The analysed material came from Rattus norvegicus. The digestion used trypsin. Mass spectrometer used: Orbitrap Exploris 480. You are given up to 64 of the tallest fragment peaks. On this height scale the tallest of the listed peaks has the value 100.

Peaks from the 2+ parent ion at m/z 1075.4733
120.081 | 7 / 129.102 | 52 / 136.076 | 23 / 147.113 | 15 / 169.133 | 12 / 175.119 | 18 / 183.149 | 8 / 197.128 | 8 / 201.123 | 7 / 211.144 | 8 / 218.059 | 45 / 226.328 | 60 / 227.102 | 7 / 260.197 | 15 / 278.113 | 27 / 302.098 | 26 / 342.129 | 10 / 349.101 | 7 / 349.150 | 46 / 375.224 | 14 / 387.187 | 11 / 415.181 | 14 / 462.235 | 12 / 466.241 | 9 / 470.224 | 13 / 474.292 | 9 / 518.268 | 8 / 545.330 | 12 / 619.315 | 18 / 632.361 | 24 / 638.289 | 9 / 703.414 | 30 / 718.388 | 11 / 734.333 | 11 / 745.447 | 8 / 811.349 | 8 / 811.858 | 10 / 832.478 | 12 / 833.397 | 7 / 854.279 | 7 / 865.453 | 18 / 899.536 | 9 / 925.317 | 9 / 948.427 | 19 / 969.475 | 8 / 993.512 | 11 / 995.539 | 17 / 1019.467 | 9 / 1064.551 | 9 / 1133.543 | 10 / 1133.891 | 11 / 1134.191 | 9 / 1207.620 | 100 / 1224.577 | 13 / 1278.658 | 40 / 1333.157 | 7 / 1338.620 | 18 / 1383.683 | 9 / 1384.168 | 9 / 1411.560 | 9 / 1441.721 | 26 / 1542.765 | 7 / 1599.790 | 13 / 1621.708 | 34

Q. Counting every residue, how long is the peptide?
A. It has 20 residues.

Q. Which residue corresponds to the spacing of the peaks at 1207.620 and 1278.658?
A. Between the peaks lies a gap of 71.038, matching alanine (A), for which the residue mass is 71.037.

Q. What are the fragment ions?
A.
1207.620 → y11
129.102 → y1-H2O
218.059 → b2
1278.658 → y12
1441.721 → y13
632.361 → y6
136.076 → Y immonium
995.539 → y9
147.113 → y1
260.197 → y2
375.224 → y3
1599.790 → y15
545.330 → y5
832.478 → y8
925.317 → b9-H2O
474.292 → y4
745.447 → y7
1542.765 → y14
854.279 → b8-H2O
349.101 → b3

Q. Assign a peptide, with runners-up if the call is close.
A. GC(cam)MSDGTYAPDYSLSAVDLK
Estimated probability: 0.99
Other possibilities: none

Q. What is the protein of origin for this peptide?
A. Phosphodiesterase (Pde1a, A0A8I5Y792), residues 502 to 521 (not unique: other genes encoding it, 1).

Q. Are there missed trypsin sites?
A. None.

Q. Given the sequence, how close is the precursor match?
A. theoretical_mz=1075.4745; error=-1.1 ppm.

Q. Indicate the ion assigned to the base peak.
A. The ion y11 gives the peak at m/z 1207.620; it corresponds to the last 11 residues (PDYSLSAVDLK), charge 1+.